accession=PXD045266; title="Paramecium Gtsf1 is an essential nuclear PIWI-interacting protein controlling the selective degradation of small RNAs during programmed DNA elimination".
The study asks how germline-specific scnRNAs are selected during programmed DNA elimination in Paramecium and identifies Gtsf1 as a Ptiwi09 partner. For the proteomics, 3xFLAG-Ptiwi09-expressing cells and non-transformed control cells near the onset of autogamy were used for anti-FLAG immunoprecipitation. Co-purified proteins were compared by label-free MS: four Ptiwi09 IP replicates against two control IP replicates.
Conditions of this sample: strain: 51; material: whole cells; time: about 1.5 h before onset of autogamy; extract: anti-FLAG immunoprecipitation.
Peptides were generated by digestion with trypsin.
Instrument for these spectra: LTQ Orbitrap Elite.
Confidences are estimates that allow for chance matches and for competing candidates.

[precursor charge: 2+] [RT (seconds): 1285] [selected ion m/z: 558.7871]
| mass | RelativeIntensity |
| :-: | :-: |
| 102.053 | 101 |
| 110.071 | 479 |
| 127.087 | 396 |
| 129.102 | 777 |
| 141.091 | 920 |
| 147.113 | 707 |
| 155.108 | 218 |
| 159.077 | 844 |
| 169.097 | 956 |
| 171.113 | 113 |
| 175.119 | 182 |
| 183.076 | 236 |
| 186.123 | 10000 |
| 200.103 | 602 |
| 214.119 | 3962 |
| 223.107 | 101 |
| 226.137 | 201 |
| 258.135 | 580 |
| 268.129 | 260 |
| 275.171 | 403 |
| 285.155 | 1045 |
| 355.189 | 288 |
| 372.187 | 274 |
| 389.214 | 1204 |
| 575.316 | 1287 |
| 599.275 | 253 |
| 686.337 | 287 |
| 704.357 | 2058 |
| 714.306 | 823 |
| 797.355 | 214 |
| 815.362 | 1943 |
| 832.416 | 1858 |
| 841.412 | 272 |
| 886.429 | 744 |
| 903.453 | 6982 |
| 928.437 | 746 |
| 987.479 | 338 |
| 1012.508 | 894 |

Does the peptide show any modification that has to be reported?
No modifications to list.

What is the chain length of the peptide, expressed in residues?
The peptide has 10 residues.

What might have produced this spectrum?
NVAQESVNQK
Estimated probability: 0.99

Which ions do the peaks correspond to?
129.10: y1-H2O | 147.11: y1 | 171.11: internal-VA | 186.12: a2 | 200.10: internal-AQ | 214.12: b2 | 268.13: b3-NH3 | 275.17: y2 | 285.16: b3 | 372.19: y3-NH3 | 389.21: y3 | 575.32: y5 | 704.36: y6 | 832.42: y7 | 886.43: y8-NH3 | 903.45: y8

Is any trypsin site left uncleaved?
None present.

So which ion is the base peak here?
Ion a2 is the peak at m/z 186.123: the first 2 residues (NV), charge 1+, minus CO.

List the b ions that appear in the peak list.
b2 and b3.

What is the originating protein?
Ribosomal protein eL8/eL30/eS12/Gadd45 domain-containing protein (POCTA_138.1.T0570132, A0A8S1VZB6, Paramecium octaurelia), residues 4 to 13.